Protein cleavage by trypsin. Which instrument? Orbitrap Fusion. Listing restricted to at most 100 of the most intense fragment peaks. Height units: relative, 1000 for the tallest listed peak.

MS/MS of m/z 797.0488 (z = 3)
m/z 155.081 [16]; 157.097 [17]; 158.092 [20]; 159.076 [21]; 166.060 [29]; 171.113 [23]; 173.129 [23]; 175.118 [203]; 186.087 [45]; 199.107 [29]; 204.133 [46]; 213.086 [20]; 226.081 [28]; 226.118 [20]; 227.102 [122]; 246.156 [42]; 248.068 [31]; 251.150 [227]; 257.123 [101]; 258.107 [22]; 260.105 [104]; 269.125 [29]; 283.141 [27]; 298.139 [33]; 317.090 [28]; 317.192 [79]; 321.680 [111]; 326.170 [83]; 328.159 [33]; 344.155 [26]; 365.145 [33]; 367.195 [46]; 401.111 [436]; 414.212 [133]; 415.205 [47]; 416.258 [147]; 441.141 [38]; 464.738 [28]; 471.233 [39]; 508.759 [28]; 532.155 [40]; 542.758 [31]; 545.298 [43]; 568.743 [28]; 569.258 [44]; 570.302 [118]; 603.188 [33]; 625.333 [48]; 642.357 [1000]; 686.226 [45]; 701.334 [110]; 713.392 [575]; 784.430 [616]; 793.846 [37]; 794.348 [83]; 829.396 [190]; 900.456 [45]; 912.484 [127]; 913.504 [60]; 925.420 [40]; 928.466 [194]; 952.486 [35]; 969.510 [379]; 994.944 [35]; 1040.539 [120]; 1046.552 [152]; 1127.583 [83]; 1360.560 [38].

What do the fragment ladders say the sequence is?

The precursor sits at m/z 797.0488 with charge 3+, so the neutral mass is 2388.125 Da.

Beginning at water plus a proton (19.018), read the y ions from the C-terminus:
y1 175.118: +156.100 = R
y2 246.156: +71.038 = A
y3 317.192: +71.036 = A
y4 416.258: +99.066 = V
y5 545.298: +129.040 = E
y6 642.357: +97.059 = P
y7 713.392: +71.035 = A
y8 784.430: +71.038 = A
y9 912.484: +128.054 = Q
y10 969.510: +57.026 = G
y11 1040.539: +71.029 = A
y12 1127.583: +87.044 = S
Difference between MH+ and the last y ion: 1261.55 = a gap that this step does not resolve

Reading from the N-terminal end, the b series starts at a proton (1.007):
b2 251.150: +250.143 = tentatively H + L/I, order unknown
b3 414.212: +163.062 = Y
b4 471.233: +57.021 = G
b5 570.302: +99.069 = V
b6 701.334: +131.032 = M
b7 829.396: +128.062 = Q
b8 928.466: +99.070 = V

Joining the ladders at b 928.466 and y 1127.583: 334.09 = a gap that this step does not resolve

Combined: {250.143}YGVMQV{334.09}SAGQAAPEVAAR. These steps give only the mass of each gap.

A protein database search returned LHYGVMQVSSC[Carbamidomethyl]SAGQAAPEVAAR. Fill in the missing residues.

- LH: calculated 250.143, observed 250.143
- SSC[Carbamidomethyl]: calculated 334.095, observed 334.09
Total: 2388.131 Da calculated, 2388.125 Da from the precursor.

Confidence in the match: almost certain
Fragment annotation: {"157.097": "internal GV", "158.092": "y1-NH3", "159.076": "internal SA", "171.113": "internal VA", "175.118": "y1", "186.087": "internal GQ", "199.107": "internal PE-CO", "227.102": "internal PE", "246.156": "y2", "248.068": "internal SC[Carbamidomethyl]", "251.150": "b2", "257.123": "internal AGQ", "260.105": "internal MQ", "298.139": "internal APE", "317.192": "y3", "321.680": "y6^2", "326.170": "internal PEV", "328.159": "internal AGQA", "344.155": "internal SAGQ", "414.212": "b3", "415.205": "b7^2", "416.258": "y4", "464.738": "b8^2", "471.233": "b4", "542.758": "b10-H2O^2", "545.298": "y5", "570.302": "b5", "625.333": "y6-NH3", "642.357": "y6", "701.334": "b6", "713.392": "y7", "784.430": "y8", "794.348": "b15-H2O^2", "829.396": "b7", "912.484": "y9", "928.466": "b8", "952.486": "y10-NH3", "969.510": "y10", "1040.539": "y11", "1127.583": "y12"}